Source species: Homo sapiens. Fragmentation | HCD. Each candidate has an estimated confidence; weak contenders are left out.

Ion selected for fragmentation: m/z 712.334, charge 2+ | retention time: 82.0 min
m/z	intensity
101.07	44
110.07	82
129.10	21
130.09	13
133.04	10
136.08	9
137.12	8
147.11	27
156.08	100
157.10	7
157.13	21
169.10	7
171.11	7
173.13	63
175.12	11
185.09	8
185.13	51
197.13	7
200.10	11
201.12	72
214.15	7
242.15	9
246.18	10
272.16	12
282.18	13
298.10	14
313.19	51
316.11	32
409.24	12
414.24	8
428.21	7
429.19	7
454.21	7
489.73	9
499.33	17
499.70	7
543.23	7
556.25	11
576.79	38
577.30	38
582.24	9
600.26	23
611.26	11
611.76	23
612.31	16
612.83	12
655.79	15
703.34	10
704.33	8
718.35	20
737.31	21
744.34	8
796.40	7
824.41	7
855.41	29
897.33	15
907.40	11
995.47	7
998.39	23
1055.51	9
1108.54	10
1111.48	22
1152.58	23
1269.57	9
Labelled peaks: 101.07 = imm Q, 110.07 = imm H, 133.04 = imm C(cam), 156.08 = y1, 157.13 = a2, 185.13 = b2, 200.10 = int AQ, 214.15 = int QL-CO, 242.15 = int QL, 298.10 = y2-H2O, 313.19 = b3, 316.11 = y2, 409.24 = b4-NH3, 429.19 = y3, 489.73 = b9-NH3²⁺, 499.70 = y8²⁺, 543.23 = y4, 556.25 = y9²⁺, 600.26 = y5, 611.26 = y10-H2O²⁺, 611.76 = y10-NH3²⁺, 655.79 = y11²⁺, 737.31 = y6, 824.41 = b7, 897.33 = y7, 995.47 = b9, 998.39 = y8, 1111.48 = y9
Suggested sequence: LAQLTC(cam)HGNLC(cam)H
Chance of being right: 99%
Competing matches: nothing close
Modifications: carbamidomethylation on C6 and carbamidomethylation on C11 | Calculated mass: 1422.6496 Da | Bonds covered: 11 of 11 | Taxon: Homo sapiens | Measured neutral mass: 1422.653 Da | Stretches of unproven order: none
Another precursor seems to contribute: SLAPSIHGHDYVK, 2+, precursor 712.37. Ions: 147.11 = y1, 201.12 = b2, 246.18 = y2, 272.16 = b3, 718.35 = y6, 855.41 = y7, 1152.58 = y10